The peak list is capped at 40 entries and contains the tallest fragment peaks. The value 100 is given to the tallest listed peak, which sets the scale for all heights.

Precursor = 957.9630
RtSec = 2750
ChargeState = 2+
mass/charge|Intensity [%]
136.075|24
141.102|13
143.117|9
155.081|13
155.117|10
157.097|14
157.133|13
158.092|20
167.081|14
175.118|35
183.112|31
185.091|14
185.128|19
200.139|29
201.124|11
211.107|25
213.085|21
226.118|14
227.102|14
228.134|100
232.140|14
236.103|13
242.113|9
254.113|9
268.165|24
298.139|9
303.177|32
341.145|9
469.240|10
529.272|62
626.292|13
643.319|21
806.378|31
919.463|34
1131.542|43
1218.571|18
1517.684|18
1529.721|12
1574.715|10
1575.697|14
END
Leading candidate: LNIGPS[Formyl]SSPDIYNPEAGR
Match probability: 0.50
Runners-up: LNIGPSS[Formyl]SPDIYNPEAGR, probability 0.35
The doubt is over which residue is modified.
Neutral mass: 1913.911 Da
Peak identities, assuming the first:
m/z 175.118: y1
m/z 232.140: y2
m/z 303.177: y3
m/z 529.272: y5
m/z 643.319: y6
m/z 806.378: y7
m/z 919.463: y8
m/z 1131.542: y10
m/z 1218.571: y11
m/z 1517.684: y14
m/z 1574.715: y15
m/z 228.134: b2
m/z 158.092: y1-NH3
m/z 626.292: y6-NH3
m/z 211.107: b2-NH3
m/z 200.139: a2
m/z 155.081: int. GP
m/z 157.097: int. SP-CO
m/z 167.081: int. SP-H2O
m/z 185.091: int. SP
m/z 213.085: int. PS[Formyl]
m/z 227.102: int. PE
m/z 268.165: int. IGP
m/z 298.139: int. PEA
m/z 341.145: int. NPE
m/z 136.075: imm. Y

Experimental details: Digestion enzyme: trypsin. Precursors were fragmented using HCD.